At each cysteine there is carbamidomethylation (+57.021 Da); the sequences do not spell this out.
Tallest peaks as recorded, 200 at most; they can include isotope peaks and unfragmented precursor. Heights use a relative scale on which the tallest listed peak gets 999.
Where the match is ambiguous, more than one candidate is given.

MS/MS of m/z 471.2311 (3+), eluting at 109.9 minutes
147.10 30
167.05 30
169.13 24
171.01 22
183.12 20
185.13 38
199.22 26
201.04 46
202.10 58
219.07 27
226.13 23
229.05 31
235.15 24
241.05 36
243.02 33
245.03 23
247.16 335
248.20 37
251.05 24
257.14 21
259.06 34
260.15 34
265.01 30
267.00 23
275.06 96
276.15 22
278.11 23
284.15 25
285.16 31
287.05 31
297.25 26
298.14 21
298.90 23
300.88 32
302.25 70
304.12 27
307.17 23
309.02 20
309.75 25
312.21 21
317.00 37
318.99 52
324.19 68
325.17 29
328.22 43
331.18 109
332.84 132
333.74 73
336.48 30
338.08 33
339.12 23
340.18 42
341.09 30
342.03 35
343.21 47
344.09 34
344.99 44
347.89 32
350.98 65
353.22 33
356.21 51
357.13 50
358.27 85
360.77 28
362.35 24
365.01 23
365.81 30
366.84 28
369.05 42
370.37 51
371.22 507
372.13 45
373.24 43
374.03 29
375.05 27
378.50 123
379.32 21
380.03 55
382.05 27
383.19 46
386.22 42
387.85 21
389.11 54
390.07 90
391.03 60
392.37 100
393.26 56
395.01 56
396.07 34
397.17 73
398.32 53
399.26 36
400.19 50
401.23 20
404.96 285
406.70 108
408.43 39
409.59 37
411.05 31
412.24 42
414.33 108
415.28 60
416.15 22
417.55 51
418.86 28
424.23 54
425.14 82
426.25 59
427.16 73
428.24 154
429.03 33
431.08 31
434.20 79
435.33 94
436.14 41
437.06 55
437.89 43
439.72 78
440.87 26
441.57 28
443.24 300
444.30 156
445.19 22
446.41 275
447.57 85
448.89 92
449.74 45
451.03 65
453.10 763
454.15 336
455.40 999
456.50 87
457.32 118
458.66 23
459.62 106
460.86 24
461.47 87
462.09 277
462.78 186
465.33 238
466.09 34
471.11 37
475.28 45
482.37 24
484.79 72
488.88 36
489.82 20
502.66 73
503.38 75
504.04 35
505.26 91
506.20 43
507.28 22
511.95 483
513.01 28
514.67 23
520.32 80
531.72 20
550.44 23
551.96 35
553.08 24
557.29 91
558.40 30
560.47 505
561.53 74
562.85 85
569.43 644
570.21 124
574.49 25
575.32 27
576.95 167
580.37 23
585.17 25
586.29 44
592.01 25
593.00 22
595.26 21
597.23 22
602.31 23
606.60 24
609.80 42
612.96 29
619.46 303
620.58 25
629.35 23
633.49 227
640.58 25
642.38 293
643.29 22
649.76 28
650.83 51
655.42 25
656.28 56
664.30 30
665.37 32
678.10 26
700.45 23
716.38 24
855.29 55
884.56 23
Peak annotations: y9²⁺ at 569.43, b2 +[+42.0106]-MT at 275.06, b4 +ET at 505.26, b7²⁺ +QIY at 455.40, b9²⁺ +EN at 576.95, y9-H2O²⁺ at 560.47, a2 at 247.16, p-H2O³⁺ at 465.33
Candidate: [+42.0106]-MTETQIYENIK (0.85)
Mods: acetylation on the N-terminus; Elemental formula: C61H98N14O22S; Calculated monoisotopic mass: 1410.6701 Da; Precursor mass error: +1.0 ppm; Bonds covered: 4 of 10; Protein match: Transcription factor (Z3269, A0A9Q7EC52); Observed mass: 1410.671 Da

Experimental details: Species of origin: Escherichia coli. Sample conditions: method: C18 nanoLC, Orbitrap Fusion Lumos, positive mode, DDA CID. The proteins were cleaved with trypsin. Fragmentation was done with CID. The fragment scans are low resolution (about ±0.5 m/z).